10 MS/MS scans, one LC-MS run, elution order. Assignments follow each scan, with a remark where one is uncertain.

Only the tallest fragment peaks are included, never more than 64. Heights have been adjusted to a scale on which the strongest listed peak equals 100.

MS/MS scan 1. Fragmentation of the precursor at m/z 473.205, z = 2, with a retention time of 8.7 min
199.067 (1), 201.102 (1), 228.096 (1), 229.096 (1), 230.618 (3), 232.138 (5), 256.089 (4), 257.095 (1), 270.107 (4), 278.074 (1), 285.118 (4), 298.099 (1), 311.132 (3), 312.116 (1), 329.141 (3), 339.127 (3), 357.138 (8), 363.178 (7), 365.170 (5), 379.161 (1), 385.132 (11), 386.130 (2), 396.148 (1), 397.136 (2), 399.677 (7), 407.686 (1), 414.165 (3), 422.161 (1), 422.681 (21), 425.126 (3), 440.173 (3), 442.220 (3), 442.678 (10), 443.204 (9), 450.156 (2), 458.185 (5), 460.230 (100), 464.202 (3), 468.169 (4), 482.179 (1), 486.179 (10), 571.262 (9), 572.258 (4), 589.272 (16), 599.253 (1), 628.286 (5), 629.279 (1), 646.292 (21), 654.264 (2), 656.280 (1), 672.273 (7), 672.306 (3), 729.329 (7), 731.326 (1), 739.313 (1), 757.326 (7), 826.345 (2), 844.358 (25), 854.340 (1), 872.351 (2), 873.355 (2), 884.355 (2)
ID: TDT(-h2o)GEPMGR
Match confidence: 85%
Elemental formula: C37H60N12O15S
Intensity explained: 78%
Cleavages seen: 7 of 8
Peak labels:
ion	m/z
internal PM	229.096
y4++	230.618
y2	232.138
internal DT(-h2o)G	256.089
internal T(-h2o)GE	270.107
a4	329.141
b4-H2O	339.127
b4	357.138
y3	363.178
y7++	365.170
internal DT(-h2o)GE	385.132
y8-NH3++	414.165
y8++	422.681
y4-H2O	442.220
y4-NH3	443.204
a5	458.185
y4	460.230
p-H2O++	464.202
b5-H2O	468.169
b5	486.179
y5-H2O	571.262
y5	589.272
y6-H2O	628.286
y6	646.292
y7	729.329
y8-H2O	826.345
y8	844.358

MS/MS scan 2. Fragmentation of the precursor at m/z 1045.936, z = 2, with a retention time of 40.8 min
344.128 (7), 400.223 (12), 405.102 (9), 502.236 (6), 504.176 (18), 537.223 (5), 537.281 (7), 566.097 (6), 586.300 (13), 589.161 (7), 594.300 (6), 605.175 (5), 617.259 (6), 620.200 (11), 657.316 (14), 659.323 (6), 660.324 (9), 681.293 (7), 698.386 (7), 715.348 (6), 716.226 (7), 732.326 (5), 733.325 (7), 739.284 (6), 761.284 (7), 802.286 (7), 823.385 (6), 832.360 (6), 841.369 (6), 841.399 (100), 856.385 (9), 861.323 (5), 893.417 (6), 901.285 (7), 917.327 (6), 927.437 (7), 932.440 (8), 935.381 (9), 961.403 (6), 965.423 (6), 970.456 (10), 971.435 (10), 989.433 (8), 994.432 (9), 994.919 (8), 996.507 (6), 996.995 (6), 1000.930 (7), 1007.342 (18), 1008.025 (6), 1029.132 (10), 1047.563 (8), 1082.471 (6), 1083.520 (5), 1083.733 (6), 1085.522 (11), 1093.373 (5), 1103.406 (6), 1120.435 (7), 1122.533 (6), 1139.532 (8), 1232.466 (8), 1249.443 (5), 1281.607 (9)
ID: C(cam)EDVDDC(cam)ILEPSPC(cam)PQR selected as M+1
Match confidence: 99%
Elemental formula: C83H132N24O33S3
Intensity explained: 37%
Cleavages seen: 8 of 16
Peak labels:
ion	m/z
y3	400.223
b3	405.102
internal DC(cam)IL	502.236
b4	504.176
y5	657.316
b6-H2O	716.226
y7-H2O	823.385
y7	841.399
y16++	965.423
y8	970.456
b8	1007.342
y9	1083.520
b9	1120.435

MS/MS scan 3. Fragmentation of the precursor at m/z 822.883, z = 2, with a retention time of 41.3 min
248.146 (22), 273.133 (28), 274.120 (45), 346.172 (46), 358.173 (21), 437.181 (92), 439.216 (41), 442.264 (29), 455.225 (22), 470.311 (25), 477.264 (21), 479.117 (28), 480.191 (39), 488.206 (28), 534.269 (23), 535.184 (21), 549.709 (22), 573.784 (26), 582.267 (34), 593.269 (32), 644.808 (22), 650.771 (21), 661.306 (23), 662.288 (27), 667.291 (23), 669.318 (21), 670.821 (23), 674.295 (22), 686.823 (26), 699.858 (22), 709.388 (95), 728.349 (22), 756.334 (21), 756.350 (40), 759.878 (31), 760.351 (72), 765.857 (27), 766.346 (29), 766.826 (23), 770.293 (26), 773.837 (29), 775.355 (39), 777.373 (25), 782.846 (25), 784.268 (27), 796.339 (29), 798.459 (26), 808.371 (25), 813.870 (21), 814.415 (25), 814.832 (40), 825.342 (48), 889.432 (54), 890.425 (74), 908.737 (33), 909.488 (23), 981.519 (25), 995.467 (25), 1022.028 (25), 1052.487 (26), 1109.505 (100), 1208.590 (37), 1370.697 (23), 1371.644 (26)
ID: LC(cam)YVGYN(deam)IEQEQK
Match confidence: 45%
Other contenders: LC(cam)YVGYNIEQEQ(deam)K, 30%; LC(cam)YVGYNIEQ(deam)EQK, 20%
Peak labels for the first candidate:
ion	m/z
b2	274.120
b3	437.181
internal C(cam)YVG	480.191
b5	593.269
y5	661.306
b6	756.334
y12++	766.346
p-H2O++	813.870
y7	889.432
y8	1052.487
y9	1109.505
y10	1208.590
y11	1371.644

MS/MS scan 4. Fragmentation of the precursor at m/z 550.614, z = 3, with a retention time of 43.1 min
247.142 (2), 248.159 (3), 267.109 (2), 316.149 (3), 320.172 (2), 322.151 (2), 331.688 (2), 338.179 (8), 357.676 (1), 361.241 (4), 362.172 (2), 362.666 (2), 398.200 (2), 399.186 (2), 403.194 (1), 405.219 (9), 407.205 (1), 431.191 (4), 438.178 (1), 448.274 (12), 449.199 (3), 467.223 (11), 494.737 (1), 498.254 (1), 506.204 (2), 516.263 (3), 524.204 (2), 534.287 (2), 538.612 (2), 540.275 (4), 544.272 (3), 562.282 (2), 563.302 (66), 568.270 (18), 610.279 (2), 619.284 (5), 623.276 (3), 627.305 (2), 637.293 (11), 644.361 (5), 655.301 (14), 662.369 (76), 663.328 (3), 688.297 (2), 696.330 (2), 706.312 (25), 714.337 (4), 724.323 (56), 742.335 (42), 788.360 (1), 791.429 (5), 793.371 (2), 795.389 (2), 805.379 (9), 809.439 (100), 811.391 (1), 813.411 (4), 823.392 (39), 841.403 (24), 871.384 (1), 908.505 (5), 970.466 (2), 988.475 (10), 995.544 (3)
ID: SLHETSSVFVDSLTK
Match confidence: 99%
Elemental formula: C72H116N18O26
Intensity explained: 87%
Cleavages seen: 11 of 14
Peak labels:
ion	m/z
internal VF	247.142
y2	248.159
internal HE	267.109
internal DSL	316.149
b3-H2O	320.172
y6++	331.688
b3	338.179
y3	361.241
internal FVD	362.172
b7-H2O++	362.666
y7++	405.219
y4	448.274
internal FVDS	449.199
b4	467.223
b9++	494.737
a5	540.275
b10++	544.272
y5	563.302
b5	568.270
a6	627.305
b6-H2O	637.293
y6-H2O	644.361
b6	655.301
y6	662.369
a7	714.337
b7-H2O	724.323
b7	742.335
y7-H2O	791.429
y7	809.439
a8	813.411
b8-H2O	823.392
b8	841.403
y8	908.505
b9-H2O	970.466
b9	988.475
y9	995.544

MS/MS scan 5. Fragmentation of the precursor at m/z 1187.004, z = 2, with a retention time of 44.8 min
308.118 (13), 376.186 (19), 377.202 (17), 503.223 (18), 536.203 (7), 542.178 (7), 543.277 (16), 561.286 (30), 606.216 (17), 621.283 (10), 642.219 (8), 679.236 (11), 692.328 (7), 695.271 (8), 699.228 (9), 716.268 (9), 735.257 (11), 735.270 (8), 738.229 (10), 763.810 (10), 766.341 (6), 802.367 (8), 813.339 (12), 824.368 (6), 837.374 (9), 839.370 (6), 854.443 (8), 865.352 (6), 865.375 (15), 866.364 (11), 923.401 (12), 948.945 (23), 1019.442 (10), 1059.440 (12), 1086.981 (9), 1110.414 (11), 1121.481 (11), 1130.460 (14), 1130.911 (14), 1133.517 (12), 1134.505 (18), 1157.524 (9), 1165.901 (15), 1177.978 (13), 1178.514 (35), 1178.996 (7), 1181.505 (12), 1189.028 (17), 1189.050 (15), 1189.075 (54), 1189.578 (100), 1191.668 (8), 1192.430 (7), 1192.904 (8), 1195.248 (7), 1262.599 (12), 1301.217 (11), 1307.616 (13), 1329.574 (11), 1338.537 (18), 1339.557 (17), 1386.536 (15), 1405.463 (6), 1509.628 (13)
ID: NSGYSDAGLGLGDETDEMPSTEK
Match confidence: 90%
Elemental formula: C96H149N25O43S
Intensity explained: 20%
Cleavages seen: 6 of 22
Peak labels:
ion	m/z
y3	377.202
y5-H2O	543.277
y5	561.286
b6-H2O	606.216
y6	692.328
b7	695.271
b8-NH3	735.257
y15-H2O++	802.367
a9	837.374
b9	865.375
y9-H2O	1019.442
y22-NH3++	1121.481
y12	1338.537

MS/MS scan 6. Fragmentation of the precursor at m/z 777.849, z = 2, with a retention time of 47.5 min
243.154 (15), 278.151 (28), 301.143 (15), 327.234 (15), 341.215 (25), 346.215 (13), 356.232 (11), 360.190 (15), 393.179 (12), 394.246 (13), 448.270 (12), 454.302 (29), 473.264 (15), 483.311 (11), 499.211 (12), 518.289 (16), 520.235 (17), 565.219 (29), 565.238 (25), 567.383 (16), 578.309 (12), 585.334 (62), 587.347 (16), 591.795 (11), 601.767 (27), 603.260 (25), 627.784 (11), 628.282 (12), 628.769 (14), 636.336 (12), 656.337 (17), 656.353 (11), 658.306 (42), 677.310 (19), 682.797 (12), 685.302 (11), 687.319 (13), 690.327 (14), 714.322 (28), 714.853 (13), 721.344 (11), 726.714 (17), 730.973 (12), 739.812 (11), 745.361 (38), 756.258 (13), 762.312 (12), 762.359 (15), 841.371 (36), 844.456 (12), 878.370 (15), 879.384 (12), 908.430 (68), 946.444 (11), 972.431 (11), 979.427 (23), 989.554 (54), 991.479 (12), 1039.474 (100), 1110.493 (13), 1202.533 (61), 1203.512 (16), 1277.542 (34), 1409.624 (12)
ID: SNVFEHYLGDDMK
Match confidence: 60%
Peak labels:
ion	m/z
y2	278.151
y3	393.179
y5	565.238
y10++	627.784
y10++ isotope	628.282
y11++	677.310
b6	714.322
y7	841.371
b11	1277.542

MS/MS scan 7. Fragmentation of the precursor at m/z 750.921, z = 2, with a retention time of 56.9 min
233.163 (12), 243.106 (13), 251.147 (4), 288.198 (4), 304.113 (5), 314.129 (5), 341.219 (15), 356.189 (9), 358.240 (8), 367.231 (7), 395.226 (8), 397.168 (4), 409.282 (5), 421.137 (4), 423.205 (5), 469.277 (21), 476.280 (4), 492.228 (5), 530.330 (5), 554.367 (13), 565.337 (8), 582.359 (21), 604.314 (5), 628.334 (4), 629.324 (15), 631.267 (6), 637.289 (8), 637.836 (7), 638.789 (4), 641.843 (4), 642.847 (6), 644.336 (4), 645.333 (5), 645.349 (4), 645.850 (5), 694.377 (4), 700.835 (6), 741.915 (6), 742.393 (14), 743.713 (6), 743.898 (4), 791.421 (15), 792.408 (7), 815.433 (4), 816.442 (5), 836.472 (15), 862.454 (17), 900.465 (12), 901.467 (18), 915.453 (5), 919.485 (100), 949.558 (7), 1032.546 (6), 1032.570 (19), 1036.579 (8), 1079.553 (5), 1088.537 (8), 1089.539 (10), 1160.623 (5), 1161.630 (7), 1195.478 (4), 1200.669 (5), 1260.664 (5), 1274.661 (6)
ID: ILNQLGADSLTSLR
Match confidence: 99%
Elemental formula: C64H113N19O22
Intensity explained: 54%
Cleavages seen: 9 of 13
Peak labels:
ion	m/z
internal NQ	243.106
y2	288.198
b3	341.219
internal LNQ	356.189
b4	469.277
y4	476.280
a5	554.367
b5-NH3	565.337
b5	582.359
y12-NH3++	629.324
y12++	637.836
y13++	694.377
p-H2O++	741.915
y7	791.421
y8	862.454
y9-H2O	901.467
y9	919.485
y10	1032.570
y11	1160.623
y12	1274.661

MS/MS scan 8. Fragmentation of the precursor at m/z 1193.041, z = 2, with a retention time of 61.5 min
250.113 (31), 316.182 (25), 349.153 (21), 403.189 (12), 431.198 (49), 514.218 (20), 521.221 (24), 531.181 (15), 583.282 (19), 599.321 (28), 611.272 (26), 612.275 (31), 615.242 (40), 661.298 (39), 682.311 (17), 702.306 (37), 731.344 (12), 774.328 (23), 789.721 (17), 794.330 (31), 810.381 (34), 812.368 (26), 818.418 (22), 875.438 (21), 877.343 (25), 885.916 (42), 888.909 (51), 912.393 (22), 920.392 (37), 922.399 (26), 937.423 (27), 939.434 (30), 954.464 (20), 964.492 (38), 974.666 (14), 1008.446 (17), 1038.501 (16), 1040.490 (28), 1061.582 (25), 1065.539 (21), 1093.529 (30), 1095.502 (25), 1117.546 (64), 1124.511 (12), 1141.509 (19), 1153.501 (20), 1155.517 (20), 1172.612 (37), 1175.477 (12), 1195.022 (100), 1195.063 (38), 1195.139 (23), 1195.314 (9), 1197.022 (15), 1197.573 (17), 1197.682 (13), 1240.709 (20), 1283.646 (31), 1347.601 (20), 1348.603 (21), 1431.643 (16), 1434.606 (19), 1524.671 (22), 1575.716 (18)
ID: AYNYVAQEVDDYHAFQTLTH
Match confidence: 99%
Elemental formula: C108H149N27O35
Intensity explained: 24%
Cleavages seen: 12 of 19
Peak labels:
ion	m/z
b3	349.153
y5	599.321
b5	611.272
b6	682.311
b7	810.381
b8-NH3	922.399
y16++	937.423
b8	939.434
y8	954.464
b17++	1008.446
b9	1038.501
y9	1117.546
b10	1153.501
y11	1347.601
y11 isotope	1348.603
y13	1575.716

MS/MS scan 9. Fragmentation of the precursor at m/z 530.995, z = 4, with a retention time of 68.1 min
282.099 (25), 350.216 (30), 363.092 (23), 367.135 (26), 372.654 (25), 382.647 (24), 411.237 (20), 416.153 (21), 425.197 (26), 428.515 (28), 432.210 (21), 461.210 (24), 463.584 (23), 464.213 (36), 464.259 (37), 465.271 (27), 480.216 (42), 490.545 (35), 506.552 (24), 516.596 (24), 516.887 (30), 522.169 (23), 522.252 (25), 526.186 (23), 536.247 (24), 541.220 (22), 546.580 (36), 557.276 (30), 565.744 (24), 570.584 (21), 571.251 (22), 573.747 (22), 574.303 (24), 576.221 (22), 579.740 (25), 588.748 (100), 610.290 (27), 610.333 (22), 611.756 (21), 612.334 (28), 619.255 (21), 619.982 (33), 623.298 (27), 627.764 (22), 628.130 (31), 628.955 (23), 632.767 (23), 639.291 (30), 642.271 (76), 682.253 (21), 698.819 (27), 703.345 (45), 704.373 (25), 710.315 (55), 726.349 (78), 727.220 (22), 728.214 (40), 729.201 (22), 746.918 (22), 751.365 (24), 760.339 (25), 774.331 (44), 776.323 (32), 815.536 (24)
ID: HVINFDLPSDIEEYVHR, carrying a calcium ion in place of two protons (+37.947 Da) at an undetermined site
Match confidence: 40%
Peak labels:
ion	m/z
b3	350.216
b4	464.259
y4-NH3	557.276
y4	574.303
b10-H2O++	579.740
b10++	588.748
y10-H2O++	632.767
y5	703.345
b6	726.349
b13++	774.331

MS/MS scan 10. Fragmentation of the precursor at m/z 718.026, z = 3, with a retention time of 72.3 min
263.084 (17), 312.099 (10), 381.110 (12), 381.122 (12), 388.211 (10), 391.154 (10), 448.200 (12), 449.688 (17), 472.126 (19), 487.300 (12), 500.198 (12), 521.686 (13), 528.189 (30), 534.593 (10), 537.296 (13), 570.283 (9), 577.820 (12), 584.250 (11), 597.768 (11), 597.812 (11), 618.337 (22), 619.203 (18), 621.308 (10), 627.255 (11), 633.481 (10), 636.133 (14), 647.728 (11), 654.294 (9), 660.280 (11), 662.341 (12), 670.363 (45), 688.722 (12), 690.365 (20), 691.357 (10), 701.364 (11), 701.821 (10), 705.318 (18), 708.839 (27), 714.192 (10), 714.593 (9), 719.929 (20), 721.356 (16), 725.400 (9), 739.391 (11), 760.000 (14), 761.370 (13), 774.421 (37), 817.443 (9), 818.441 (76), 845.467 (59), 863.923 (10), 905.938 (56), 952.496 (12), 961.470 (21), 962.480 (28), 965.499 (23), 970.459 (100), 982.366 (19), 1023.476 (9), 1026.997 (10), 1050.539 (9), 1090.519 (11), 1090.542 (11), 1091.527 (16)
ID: VIESTQDLGNDLAGVMALQR with a sodium ion in place of a proton (+21.982 Da); the site is not settled
Match confidence: 40%
Peak labels:
ion	m/z
y4	487.300
y10++	537.296
y5	618.337
y13-H2O++	670.363
y7	774.421
y8	845.467
y17++	905.938
y18-H2O++	961.470
y18++	970.459
y19++	1026.997

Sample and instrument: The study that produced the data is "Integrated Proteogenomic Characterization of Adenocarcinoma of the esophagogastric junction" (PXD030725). Sampled organism(s): Homo sapiens. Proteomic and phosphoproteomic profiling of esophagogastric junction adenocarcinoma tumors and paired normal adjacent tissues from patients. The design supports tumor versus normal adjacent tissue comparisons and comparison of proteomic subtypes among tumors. Experimental condition: material: esophagogastric junction tissue. Proteins were cut into peptides with trypsin. The mass spectrometer was autoflex.